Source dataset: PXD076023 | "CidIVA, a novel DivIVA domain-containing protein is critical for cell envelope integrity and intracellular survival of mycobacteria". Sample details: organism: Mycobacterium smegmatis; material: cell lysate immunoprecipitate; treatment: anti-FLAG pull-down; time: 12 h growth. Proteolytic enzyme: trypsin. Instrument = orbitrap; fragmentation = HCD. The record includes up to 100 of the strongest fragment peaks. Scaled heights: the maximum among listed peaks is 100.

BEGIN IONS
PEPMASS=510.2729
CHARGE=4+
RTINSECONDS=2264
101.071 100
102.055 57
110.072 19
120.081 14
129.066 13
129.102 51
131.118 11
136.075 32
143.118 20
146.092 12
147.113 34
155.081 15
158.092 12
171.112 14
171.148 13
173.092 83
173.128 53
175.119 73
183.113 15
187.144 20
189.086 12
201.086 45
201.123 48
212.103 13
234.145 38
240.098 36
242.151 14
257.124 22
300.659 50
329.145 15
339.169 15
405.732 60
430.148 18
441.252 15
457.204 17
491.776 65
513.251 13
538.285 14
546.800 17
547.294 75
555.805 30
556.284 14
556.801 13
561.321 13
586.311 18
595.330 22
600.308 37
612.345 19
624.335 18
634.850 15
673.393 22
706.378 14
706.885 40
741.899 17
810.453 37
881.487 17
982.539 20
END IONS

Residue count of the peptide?
Peptide length = 18 residues.

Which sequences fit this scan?
* AEQQVASTLQTAHEQLKR (0.99)

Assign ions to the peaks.
101.071 = Imm-Q, 102.055 = Imm-E, 110.072 = Imm-H, 143.118 = int. VA-CO, 158.092 = y1-NH3, 171.112 = int. VA, 173.092 = a2, 175.119 = y1, 189.086 = int. ST, 201.086 = b2, 242.151 = int. LQ, 257.124 = int. QQ, 329.145 = b3, 405.732 = y6²⁺, 441.252 = y7²⁺, 457.204 = b4, 491.776 = y8²⁺, 546.800 = y9-H2O²⁺, 547.294 = y9-NH3²⁺, 555.805 = y9²⁺, 556.284 = b5, 612.345 = y10²⁺, 673.393 = y5, 706.378 = y12²⁺, 741.899 = y13²⁺, 810.453 = y6, 881.487 = y7, 982.539 = y8

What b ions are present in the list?
b2, b3, b4 and b5.